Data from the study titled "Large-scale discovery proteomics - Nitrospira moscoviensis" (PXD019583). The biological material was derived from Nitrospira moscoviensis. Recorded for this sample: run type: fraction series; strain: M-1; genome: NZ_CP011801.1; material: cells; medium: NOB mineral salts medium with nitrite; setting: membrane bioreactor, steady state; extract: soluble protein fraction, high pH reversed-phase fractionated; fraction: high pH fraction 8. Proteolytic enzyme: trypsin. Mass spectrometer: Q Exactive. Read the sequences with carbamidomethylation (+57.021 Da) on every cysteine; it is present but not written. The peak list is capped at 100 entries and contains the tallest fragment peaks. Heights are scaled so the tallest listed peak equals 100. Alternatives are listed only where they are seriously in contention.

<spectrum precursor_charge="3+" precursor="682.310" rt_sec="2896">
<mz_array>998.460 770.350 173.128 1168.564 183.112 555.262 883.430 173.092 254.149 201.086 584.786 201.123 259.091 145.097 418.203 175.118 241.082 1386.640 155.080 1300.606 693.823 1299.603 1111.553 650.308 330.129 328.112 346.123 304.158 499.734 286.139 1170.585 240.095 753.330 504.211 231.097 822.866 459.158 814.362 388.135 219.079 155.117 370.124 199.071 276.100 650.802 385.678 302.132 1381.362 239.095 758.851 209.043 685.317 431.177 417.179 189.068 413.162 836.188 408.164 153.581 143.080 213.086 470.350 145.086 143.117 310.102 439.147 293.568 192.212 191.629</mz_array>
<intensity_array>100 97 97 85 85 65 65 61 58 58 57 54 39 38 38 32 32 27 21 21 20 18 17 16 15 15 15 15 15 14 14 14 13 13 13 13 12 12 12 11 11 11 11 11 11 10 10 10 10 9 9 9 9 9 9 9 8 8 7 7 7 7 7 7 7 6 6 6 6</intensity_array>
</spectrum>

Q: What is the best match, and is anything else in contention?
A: VTAEEESMGLDLSQHNER, very high, 99%

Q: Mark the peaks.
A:
998.460  y8
770.350  y6
173.128  a2
1168.564  y10
183.112  b2-H2O
555.262  y4
883.430  y7
173.092  TA internal
254.149  b3-H2O
201.086  AE internal
584.786  y10++
201.123  b2
259.091  EE internal
145.097  TA-CO internal
418.203  y3
175.118  y1
241.082  EE-H2O internal
1386.640  y12
155.080  TA-H2O internal
1300.606  y11 iso1
693.823  y12++
1299.603  y11
1111.553  y9
650.308  y11++
330.129  AEE internal
328.112  EES-H2O internal
346.123  EES internal
304.158  y2
499.734  y8++
286.139  GLD internal
753.330  y6-NH3
231.097  EE-CO internal
822.866  y14++
814.362  b15++
388.135  EEE internal
219.079  SM internal
370.124  EEE-H2O internal
276.100  SMG internal
385.678  y6++
302.132  TAE internal
431.177  TAEE internal
417.179  MGLD internal
189.068  MG internal

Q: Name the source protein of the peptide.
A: Ammonium transporter (amtB, A0A0K2G9S4), residues 442 to 459.

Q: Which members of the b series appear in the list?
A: b2 and b15.

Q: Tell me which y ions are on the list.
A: y1, y2, y3, y4, y6, y7, y8, y9, y10, y11, y12 and y14.